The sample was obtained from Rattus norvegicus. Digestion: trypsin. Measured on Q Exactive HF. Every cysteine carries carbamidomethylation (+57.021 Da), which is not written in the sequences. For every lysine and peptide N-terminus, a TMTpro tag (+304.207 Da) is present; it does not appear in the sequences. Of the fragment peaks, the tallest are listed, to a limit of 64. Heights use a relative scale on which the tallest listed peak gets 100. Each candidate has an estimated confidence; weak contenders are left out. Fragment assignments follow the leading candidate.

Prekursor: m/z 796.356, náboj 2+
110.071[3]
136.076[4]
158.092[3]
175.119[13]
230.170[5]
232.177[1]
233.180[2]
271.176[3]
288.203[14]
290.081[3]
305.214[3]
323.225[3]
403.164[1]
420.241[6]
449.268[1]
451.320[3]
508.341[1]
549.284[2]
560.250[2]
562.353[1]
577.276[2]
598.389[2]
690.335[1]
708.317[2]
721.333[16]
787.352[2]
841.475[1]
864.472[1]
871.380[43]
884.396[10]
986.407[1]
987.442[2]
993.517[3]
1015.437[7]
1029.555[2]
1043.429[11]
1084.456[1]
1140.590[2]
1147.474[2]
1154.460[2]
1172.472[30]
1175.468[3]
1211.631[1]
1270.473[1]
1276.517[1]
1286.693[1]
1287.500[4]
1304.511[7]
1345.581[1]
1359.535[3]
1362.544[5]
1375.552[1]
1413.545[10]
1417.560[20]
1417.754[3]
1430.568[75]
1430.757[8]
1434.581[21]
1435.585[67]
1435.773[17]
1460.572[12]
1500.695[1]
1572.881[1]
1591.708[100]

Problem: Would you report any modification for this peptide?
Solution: No, nothing to report.

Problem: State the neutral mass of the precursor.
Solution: In daltons, 1590.697, from (m/z − 1.00728) × 2.

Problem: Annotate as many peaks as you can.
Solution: y1 = 175.119, y2 = 288.203, y4 = 577.276, y5 = 708.317, y6 = 871.380, y7 = 986.407, y8 = 1043.429, y9 = 1172.472, b1 = 420.241, b2 = 549.284, b4 = 721.333, b5 = 884.396, b6 = 1015.437, b7 = 1175.468, b8 = 1304.511, y1-NH3 = 158.092, y2-NH3 = 271.176, y4-NH3 = 560.250, y9-H2O = 1154.460, a6 = 987.442, a7 = 1147.474, a8 = 1276.517, prec-H2O²⁺ = 787.352, prec = 1591.708, int(CEL) = 403.164, Y immonium = 136.076, tag ion = 305.214

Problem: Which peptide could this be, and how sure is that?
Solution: DEGDYMCELR, probability 0.99

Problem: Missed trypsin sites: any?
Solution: No site was missed.